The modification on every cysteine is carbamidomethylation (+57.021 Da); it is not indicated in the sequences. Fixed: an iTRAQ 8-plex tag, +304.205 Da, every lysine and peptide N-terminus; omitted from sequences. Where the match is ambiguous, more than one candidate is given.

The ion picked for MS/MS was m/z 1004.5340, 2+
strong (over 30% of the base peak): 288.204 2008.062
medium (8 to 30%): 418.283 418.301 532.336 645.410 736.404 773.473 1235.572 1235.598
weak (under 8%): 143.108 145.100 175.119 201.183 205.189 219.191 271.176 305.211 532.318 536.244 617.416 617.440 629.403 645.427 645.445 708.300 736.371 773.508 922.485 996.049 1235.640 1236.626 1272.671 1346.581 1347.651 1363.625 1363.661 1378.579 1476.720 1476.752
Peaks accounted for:
2008.062,prec+
288.204,y2+
773.473,b4+
532.336,b2+
736.404,y6+
418.301,b1+
1235.598,y11+
645.427,b3+
175.119,y1+
1363.661,y12+
305.211,whole tag
1272.671,b9+
271.176,y2-NH3+
617.440,a3+
1476.720,y13+
Suggested sequence: LNIQPSEADYAVDIR (0.99)
Modified residues: only the fixed ones
Molecular formula: C81[13C]7H142N23[15N]O29
Mass error: -2.3 ppm
Share of listed intensity explained: 69%
Bonds covered: 7 of 14
Protein match: UDP-glucose glycoprotein glucosyltransferase 1 (UGGT1, A0ABI7YAP5)
Residues: 440-454
Species: Felis catus
Neutral mass: 2007.053 Da
Residues the ladder does not order: P5-D9, Y10-D13

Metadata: Sample organism: Felis catus. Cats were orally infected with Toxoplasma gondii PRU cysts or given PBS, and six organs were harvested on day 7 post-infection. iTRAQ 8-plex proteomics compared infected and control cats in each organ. Conditions of this sample: time: 7 days post-infection. Enzyme: trypsin. For these measurements the instrument was TripleTOF 5600.